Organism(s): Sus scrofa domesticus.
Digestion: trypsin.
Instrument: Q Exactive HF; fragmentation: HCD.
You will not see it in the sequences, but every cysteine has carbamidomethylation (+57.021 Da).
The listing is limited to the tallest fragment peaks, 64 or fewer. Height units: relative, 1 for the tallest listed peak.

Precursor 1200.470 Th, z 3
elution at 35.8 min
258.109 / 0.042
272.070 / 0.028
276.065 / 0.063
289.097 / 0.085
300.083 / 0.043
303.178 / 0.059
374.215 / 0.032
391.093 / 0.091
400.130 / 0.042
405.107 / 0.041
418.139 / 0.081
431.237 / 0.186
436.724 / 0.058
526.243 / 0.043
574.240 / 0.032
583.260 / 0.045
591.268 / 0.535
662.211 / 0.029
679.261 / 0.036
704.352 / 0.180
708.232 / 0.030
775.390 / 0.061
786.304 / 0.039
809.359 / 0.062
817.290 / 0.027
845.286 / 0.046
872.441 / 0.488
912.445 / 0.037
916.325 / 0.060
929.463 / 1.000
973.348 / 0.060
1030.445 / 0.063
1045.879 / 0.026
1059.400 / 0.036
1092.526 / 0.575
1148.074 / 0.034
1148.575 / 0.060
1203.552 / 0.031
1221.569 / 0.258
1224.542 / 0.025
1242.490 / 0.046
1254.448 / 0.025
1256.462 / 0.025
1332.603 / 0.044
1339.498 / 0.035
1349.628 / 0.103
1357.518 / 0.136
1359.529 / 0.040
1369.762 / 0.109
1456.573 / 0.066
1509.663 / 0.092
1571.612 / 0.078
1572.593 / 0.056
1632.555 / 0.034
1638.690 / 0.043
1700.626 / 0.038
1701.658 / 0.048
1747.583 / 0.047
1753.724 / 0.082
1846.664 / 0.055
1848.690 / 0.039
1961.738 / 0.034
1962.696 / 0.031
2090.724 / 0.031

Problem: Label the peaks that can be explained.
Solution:
y2 +QR 303.18
y3 +A 374.22
y4 +G 431.24
y5 +C 591.27
y6 +I 704.35
y7 +A 775.39
y8 +P 872.44
y8^2 436.72
y9 +G 929.46
y10 +Y 1092.53
y11 +E 1221.57
y12 +Q 1349.63
y13 +C 1509.66
y14 +E 1638.69
y15 +D 1753.72
b2 +DC 276.07
b3 +D 391.09
b6 +PGY 708.23
b7 +H 845.29
b8 +A 916.33
b9 +G 973.35
b12 +PEG 1256.46
b13 +T 1357.52
b13^2 679.26
b15 +CD 1632.56
b16 +D 1747.58
b17 +V 1846.66
b19 +DE 2090.72
b19^2 1045.88
b22^2 +CQE 1254.45
y5-17 574.24
y9-17 912.45
y11-18 1203.55
y12-17 1332.60
b13-18 1339.50
a7 817.29
int(QE) 258.11
int(CQ) 289.10
int(ECQ-18) 400.13
int(DEC) 405.11
int(ECQ) 418.14
int(PGYHA) 526.24
int(PGYHAG) 583.26

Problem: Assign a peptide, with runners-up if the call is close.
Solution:
1. DCDPGYHAGPEGTCDDVDECQEYGPAICGAQR (99%)

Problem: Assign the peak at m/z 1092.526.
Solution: The peak at m/z 1092.526 comes from y10, that is, the last 10 residues (YGPAICGAQR), charge 1+.

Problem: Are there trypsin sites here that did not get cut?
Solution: No missed sites.